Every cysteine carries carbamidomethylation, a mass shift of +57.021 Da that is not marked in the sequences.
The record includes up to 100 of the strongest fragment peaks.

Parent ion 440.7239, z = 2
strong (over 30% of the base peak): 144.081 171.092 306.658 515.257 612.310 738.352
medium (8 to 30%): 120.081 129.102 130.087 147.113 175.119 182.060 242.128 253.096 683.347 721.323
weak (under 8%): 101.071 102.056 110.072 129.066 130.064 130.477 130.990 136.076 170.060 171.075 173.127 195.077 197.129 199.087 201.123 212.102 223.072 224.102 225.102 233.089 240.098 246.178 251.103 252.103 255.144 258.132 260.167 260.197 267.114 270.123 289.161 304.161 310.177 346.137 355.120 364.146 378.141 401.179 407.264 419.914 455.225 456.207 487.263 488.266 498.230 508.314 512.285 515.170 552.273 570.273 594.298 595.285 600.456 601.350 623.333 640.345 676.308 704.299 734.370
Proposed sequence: EQDTFLK
Confidence: 90%
Modified residues: none
Elemental formula: C39H61N9O14
Bond coverage: 5 of 6
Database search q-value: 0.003
Protein match: Serine/threonine-protein kinase LMTK2 (Lmtk2, Q3TYD6)
Residues: 177-183
Taxon: Mus musculus
Precursor neutral mass: 879.433 Da
Marked peaks:
y1: 147.113
y1-H2O: 129.102
y1-NH3: 130.087
imm(F): 120.081
y5: 623.333
y2: 260.197
b2-H2O: 240.098
y3: 407.264
imm(Q): 101.071
a1: 102.056
y4: 508.314
y6-NH3: 734.370
b3-H2O: 355.120

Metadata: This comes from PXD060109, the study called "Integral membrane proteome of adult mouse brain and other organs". In terms of species, the sample is from Mus musculus. Sample conditions: genotype: wild type; material: kidney; extract: integral membrane fraction (carbonate-extracted); time: adult. The digest was prepared with trypsin.